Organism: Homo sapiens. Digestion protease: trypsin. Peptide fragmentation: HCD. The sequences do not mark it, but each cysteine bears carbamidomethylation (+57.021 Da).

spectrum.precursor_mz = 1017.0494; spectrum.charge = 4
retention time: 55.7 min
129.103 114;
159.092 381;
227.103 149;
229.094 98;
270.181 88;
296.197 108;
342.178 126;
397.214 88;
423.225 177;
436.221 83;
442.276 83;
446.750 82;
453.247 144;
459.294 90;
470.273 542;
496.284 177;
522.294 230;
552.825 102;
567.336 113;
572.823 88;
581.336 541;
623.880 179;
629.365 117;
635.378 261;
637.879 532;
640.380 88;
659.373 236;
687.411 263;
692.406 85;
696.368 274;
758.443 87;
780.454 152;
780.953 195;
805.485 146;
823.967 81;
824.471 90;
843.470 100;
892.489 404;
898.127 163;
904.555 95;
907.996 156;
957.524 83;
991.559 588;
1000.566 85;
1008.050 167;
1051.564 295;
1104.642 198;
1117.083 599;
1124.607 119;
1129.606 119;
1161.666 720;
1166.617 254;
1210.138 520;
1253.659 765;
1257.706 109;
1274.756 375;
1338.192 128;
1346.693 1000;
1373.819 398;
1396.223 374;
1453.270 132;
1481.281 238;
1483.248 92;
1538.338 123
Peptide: KNNIPEPVVIGIVWSSVMSTVEWNKKEELVAEQAIK
Confidence: firm, 99%
Close rivals: none close
Chemical formula: C184H298N46O55S
Error: +0.7 ppm
Share of listed intensity explained: 91%
Taxon: Homo sapiens
Neutral mass: 4064.168 Da
Ion assignments: y23^2 = 1346.69; y22^2 = 1253.66; b11 = 1161.67; y19^2 = 1117.08; b9 = 991.56; b4 = 470.27; b11^2 = 581.34; b12^2 = 637.88; y21^2 = 1210.14; b8 = 892.49; b13 = 1373.82; immonium W = 159.09; b12 = 1274.76; y24^2 = 1396.22; y18^2 = 1051.56; b6 = 696.37; b13^2 = 687.41; int. PEPVVI = 635.38; y20^2 = 1166.62; y26^2 = 1481.28; y6 = 659.37; int. PEPVV = 522.29; b10 = 1104.64; b14^2 M+1 = 780.95; b9^2 = 496.28; int. PEPV = 423.23; y17^2 = 1008.05; y23^3 = 898.13; y15^2 = 908.00; b14^2 = 780.45; int. PE = 227.10; b4-NH3 = 453.25; int. NNI = 342.18; y10 = 1129.61; y11^2 = 629.37; y1-H2O = 129.10; y11 = 1257.71; int. PVV = 296.20; b10^2 = 552.83; y14^2 = 843.47; int. NN = 229.09; y4 = 459.29; b15^2 M+1 = 824.47; b7^2 = 397.21; int. VIG = 270.18; b11-NH3^2 = 572.82; y7 = 758.44; y9 = 1000.57; y16^2 = 957.52; a4 = 442.28; b8^2 = 446.75; b15^2 = 823.97